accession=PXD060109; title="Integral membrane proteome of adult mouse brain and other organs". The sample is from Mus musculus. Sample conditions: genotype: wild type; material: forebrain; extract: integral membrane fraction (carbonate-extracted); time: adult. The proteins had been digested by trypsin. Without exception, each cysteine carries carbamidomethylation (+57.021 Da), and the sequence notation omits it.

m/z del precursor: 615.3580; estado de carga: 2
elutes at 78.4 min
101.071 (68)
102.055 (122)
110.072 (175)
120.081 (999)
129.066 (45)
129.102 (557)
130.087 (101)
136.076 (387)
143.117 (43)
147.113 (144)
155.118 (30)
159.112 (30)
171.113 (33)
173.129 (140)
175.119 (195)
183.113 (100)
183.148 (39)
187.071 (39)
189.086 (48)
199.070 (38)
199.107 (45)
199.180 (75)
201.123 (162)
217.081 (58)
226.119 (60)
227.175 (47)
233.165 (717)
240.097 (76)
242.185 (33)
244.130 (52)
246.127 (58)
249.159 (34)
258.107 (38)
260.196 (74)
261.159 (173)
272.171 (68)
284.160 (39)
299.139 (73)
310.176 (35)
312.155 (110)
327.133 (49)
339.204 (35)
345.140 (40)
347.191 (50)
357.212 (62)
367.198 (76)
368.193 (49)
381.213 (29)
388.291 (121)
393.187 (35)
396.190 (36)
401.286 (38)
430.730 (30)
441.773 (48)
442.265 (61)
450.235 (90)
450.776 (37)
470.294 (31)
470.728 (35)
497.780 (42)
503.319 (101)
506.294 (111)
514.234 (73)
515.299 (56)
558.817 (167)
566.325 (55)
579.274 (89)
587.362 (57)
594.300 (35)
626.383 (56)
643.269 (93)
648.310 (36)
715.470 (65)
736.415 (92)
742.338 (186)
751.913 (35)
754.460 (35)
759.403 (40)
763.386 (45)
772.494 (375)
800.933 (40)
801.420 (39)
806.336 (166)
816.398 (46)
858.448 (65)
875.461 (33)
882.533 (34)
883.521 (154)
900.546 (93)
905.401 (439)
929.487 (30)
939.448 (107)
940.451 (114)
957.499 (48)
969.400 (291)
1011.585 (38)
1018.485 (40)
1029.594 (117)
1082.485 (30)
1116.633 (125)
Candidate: LSEQGVLDKLK
Certainty: almost certain, 99%
PTMs: none; Theoretical neutral mass: 1228.7027 Da; Precursor error: -1.0 ppm; Residues the ladder does not order: V6-L7
Ions assigned: 101.071 immonium Q, 102.055 immonium E, 129.102 y1-H2O, 130.087 y1-NH3, 147.113 y1, 173.129 a2, 183.113 b2-H2O, 201.123 b2, 242.185 y2-H2O, 260.196 y2, 312.155 b3-H2O, 345.140 int SEQ, 357.212 int LDK, 388.291 y3, 441.773 y8-H2O++, 442.265 y8-NH3++, 450.776 y8++, 470.294 int LDKL, 503.319 y4, 506.294 y9-H2O++, 515.299 y9++, 558.817 y10++, 715.470 y6, 772.494 y7, 882.533 y8-H2O, 883.521 y8-NH3, 900.546 y8, 1011.585 y9-H2O, 1029.594 y9, 1116.633 y10
Probably co-isolated: FLYYEM[Oxidation]GYK (2+), giving 261.159 b2, 310.176 y2, 367.198 y3, 514.234 y4, 806.336 y6, 969.400 y7, 1082.485 y8